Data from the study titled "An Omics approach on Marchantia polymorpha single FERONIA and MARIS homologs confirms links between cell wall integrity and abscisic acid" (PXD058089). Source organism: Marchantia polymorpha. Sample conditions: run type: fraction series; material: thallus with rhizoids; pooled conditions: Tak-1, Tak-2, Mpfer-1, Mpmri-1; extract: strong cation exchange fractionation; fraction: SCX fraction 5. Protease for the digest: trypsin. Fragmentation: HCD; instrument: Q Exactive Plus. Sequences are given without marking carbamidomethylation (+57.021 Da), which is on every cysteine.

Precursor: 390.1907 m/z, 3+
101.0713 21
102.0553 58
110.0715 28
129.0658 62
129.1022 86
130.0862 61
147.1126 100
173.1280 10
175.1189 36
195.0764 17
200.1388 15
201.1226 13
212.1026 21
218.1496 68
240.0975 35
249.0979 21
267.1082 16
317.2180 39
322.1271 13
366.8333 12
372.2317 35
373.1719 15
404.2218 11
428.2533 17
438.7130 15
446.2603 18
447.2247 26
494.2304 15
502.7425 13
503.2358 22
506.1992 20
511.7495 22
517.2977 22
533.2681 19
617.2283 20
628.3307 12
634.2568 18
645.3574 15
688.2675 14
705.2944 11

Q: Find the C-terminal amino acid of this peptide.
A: That is lysine (K).

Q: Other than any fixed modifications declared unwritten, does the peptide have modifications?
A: None.

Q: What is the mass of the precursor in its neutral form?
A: Taking the proton mass 1.00728 off the m/z and then multiplying by 3 gives 1167.550 Da.

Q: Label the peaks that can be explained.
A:
- y1, 147.1126
- y2, 218.1496
- y3, 317.2180
- y4, 446.2603
- y5, 517.2977
- y6, 645.3574
- y1-18, 129.1022
- y1-17, 130.0862
- y2-18, 200.1388
- y2-17, 201.1226
- y4-18, 428.2533
- y6-17, 628.3307
- y8-18^2, 447.2247
- y9-17^2, 511.7495
- b2-18, 240.0975
- b4-18, 506.1992
- b5-18, 634.2568
- b6-18, 705.2944
- a1, 102.0553
- internal EH-18, 249.0979
- internal EH, 267.1082
- Imm-Q, 101.0713
- Imm-H, 110.0715

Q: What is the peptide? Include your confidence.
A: EQEHQAEVAK
Probability: 99%

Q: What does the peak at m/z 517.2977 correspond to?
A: m/z 517.2977 = y5; the last 5 residues (AEVAK), charge 1+.